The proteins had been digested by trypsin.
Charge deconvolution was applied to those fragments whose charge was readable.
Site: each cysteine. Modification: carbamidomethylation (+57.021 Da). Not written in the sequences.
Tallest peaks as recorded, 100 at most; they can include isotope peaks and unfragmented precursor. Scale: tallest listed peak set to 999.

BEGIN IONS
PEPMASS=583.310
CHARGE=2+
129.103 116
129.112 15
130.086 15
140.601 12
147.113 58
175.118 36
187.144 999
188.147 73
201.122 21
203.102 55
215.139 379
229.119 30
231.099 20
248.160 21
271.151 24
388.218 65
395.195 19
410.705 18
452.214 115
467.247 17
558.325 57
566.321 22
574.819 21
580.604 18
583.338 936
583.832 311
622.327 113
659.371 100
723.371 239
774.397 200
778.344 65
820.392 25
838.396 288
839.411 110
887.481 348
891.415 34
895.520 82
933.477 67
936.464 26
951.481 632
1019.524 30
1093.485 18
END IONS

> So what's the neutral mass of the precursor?
(m/z − 1.00728) × 2 = 1164.605 Da.

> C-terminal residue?
K = lysine.

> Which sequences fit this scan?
{"TIIDTGIGM(+15.99)TK": "99%"}

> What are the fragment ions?
129.10 [y_1-18], 130.09 [y_1-17], 147.11 [y_1], 187.14 [a_2], 188.15 [a_2 iso1], 201.12 [int(ID-28)], 215.14 [b_2], 229.12 [int(ID)], 248.16 [y_2], 388.22 [y_4-64], 395.20 [y_3], 452.21 [y_4], 558.33 [y_6-64], 622.33 [y_6], 659.37 [y_7-64], 723.37 [y_7], 774.40 [y_8-64], 820.39 [y_8-18], 838.40 [y_8], 887.48 [y_9-64], 933.48 [y_9-18], 951.48 [y_9]